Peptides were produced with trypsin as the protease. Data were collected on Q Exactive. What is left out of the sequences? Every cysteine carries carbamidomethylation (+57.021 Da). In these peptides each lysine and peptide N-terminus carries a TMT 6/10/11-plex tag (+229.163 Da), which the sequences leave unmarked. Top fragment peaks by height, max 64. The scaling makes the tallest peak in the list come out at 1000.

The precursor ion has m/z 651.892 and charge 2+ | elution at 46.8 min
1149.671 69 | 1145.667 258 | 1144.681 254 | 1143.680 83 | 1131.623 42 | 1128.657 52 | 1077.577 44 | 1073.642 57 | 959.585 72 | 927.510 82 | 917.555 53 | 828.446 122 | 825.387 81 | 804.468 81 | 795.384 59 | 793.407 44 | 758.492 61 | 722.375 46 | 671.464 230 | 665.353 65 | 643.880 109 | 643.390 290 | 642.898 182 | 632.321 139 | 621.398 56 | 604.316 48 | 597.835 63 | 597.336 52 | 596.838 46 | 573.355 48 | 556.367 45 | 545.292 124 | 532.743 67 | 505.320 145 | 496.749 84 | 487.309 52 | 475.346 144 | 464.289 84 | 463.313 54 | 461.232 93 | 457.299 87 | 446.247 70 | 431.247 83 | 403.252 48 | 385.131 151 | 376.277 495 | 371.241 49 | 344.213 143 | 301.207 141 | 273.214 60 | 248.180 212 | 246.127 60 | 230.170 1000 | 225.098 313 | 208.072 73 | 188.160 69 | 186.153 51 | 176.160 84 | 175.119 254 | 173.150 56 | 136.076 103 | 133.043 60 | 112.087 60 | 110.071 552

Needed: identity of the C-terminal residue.
Lysine [K].

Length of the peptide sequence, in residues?
Residues: 8.

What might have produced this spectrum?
{"NSNSPVVK": "99%"}

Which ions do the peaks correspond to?
376.277 [y1]; 475.346 [y2]; 671.464 [y4]; 758.492 [y5]; 959.585 [y7]; 344.213 [b1]; 431.247 [b2]; 545.292 [b3]; 632.321 [b4]; 828.446 [b6]; 927.510 [b7]; 371.241 [y5-NH3 2+]; 403.252 [a2]; 642.898 [prec-H2O 2+]; 643.390 [prec-NH3 2+]; 230.170 [tag ion]

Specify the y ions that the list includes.
y1, y2, y4, y5 and y7.

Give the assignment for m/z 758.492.
The annotation at m/z 758.492 is y5, which stands for the last 5 residues (SPVVK), charge 1+.

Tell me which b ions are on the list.
b1, b2, b3, b4, b6 and b7.

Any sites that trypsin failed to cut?
The peptide contains none.